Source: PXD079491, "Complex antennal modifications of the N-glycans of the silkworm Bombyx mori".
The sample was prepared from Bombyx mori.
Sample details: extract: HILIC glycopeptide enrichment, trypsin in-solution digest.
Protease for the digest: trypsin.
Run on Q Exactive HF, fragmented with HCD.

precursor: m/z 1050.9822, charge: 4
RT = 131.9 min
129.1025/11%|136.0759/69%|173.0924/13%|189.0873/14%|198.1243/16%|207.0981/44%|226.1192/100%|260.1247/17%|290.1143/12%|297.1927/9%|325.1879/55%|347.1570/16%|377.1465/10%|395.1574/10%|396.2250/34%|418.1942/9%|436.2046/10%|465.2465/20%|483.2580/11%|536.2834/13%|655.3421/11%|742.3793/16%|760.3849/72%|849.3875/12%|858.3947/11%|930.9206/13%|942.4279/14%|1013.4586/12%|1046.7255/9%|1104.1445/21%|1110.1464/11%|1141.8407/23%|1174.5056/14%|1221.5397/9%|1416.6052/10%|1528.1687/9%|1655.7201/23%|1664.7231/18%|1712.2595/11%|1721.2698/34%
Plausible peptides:
  GSYSYTNTDGKPETITYFADETGYH[Carbamidomethyl]AQGESIPQVASATS - 0.30
Observed mass: 4199.900 Da
Identified fragments: y2 207.0981, y5 436.2046, y8 760.3849, b4 395.1574, b11 1174.5056, b16 2+ 858.3947, b18 2+ 1013.4586, b22 2+ 1221.5397, b27 2+ 1528.1687, b30 2+ 1664.7231, b30 3+ 1110.1464, b31 2+ 1721.2698, y2-H2O 189.0873, y3-H2O 260.1247, y4-H2O 347.1570, y5-H2O 418.1942, y8-H2O 742.3793, b3-H2O 290.1143, b4-H2O 377.1465, b16-H2O 2+ 849.3875, b17-H2O 2+ 930.9206, b30-H2O 2+ 1655.7201, b31-H2O 2+ 1712.2595, precursor-NH3 4+ 1046.7255, internal AT 173.0924, internal PQ-CO 198.1243, internal PQ 226.1192, internal PQV 325.1879, internal PQVA 396.2250, internal PQVAS 483.2580, Y immonium 136.0759